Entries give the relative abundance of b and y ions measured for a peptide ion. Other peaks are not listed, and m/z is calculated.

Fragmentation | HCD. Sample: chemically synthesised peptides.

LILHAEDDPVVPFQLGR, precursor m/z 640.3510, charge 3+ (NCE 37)
175.12	30	y1
227.18	9	b2
339.20	7	b6(2+)
345.22	4	y3
359.21	18	y6(2+)
454.23	10	b8(2+)
473.28	21	y4
477.32	6	b4
548.36	8	b5
564.31	6	y10(2+)
620.35	24	y5
677.40	6	b6
717.40	100	y6
792.43	7	b7
816.47	15	y7
907.45	43	b8
1004.50	12	b9
1103.57	8	b10

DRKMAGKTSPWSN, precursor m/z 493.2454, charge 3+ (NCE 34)
133.06	100	y1
220.09	53	y2
266.14	1	b4(2+)
272.14	4	b2
301.66	1	b5(2+)
394.22	7	b7(2+)
400.23	5	b3
444.74	3	b8(2+)
488.26	19	b9(2+)
503.22	2	y4
531.27	4	b4
536.78	12	b10(2+)
602.31	6	b5
629.82	21	b11(2+)
659.33	9	b6
673.34	14	b12(2+)
787.42	7	b7
888.47	2	b8
975.50	6	b9

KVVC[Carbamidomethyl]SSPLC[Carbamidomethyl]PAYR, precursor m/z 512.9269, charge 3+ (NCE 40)
175.12	100	y1
228.17	4	b2
253.64	10	y4(2+)
327.24	4	b3
338.18	6	y2
409.22	12	y3
487.27	6	b4
506.27	84	y4
661.33	21	b6
666.30	30	y5
779.39	6	y6
871.47	6	b8
876.44	9	y7

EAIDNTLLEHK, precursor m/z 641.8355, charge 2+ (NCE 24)
147.11	13	y1
201.09	60	b2
284.17	38	y2
314.17	14	b3
413.21	30	y3
427.74	15	y7(2+)
429.20	11	b4
485.25	21	y8(2+)
526.30	32	y4
541.80	100	y9(2+)
543.24	3	b5
577.31	28	y10(2+)
639.38	28	y5
644.29	7	b6
740.43	27	y6
757.37	4	b7
854.47	39	y7
870.46	3	b8
969.50	91	y8
999.50	4	b9
1082.58	34	y9
1136.56	9	b10
1153.62	2	y10